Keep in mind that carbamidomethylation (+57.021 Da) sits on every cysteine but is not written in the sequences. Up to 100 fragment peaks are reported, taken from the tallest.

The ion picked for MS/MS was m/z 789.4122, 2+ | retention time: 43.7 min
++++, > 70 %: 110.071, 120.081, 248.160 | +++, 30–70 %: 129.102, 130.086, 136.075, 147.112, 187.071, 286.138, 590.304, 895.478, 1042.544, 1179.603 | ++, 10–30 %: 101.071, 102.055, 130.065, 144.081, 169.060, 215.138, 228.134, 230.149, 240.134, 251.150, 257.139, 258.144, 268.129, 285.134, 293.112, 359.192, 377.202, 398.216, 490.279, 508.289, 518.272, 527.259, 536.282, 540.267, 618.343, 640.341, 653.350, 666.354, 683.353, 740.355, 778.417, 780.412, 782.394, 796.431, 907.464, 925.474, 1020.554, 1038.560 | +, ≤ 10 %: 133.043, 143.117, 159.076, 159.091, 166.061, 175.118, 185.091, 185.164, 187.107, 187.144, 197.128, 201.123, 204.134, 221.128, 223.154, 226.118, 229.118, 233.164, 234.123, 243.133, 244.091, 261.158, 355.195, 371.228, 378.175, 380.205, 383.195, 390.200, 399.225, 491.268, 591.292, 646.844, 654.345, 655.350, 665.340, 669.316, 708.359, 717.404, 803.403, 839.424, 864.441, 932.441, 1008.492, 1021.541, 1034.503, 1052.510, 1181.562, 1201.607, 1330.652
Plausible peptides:
  EGVIHFLELYETK (99%)
Modified residues: none; Explained intensity: 76%; Cleavages seen: 11 of 12; Order not fixed by the main ion series: E1-G2
Fragment matches:
102.055: a1
110.071: imm(H)
120.081: imm(F)
129.102: y1-H2O
130.086: y1-NH3
136.075: imm(Y)
147.112: y1
159.076: a2
169.060: b2-H2O
187.071: b2
215.138: internal LE-CO
223.154: internal IH-CO
230.149: y2-H2O
233.164: internal FL-CO
243.133: internal LE
248.160: y2
251.150: internal IH
257.139: internal HF-CO
258.144: a3
261.158: internal FL
268.129: b3-H2O
285.134: internal HF
286.138: b3
293.112: internal YE
359.192: y3-H2O
371.228: a4
377.202: y3
390.200: internal FLE
398.216: internal IHF
399.225: b4
508.289: a5
518.272: b5-H2O
527.259: internal HFLE
536.282: b5
540.267: y4
590.304: y9^2
646.844: y10^2
653.350: y5
655.350: a6
665.340: b6-H2O
683.353: b6
778.417: b7-H2O
780.412: precursor-H2O^2
782.394: y6
796.431: b7
895.478: y7
907.464: b8-H2O
925.474: b8
1020.554: b9-H2O
1038.560: b9
1042.544: y8
1179.603: y9
1201.607: b10
1330.652: b11

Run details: Origin (species): Homo sapiens. The sample: run type: fraction series; strain: HCCLM3; material: cells; health: hepatocellular carcinoma; method: Q Exactive, data-dependent LC-MS/MS. Note that fragmentation was by HCD.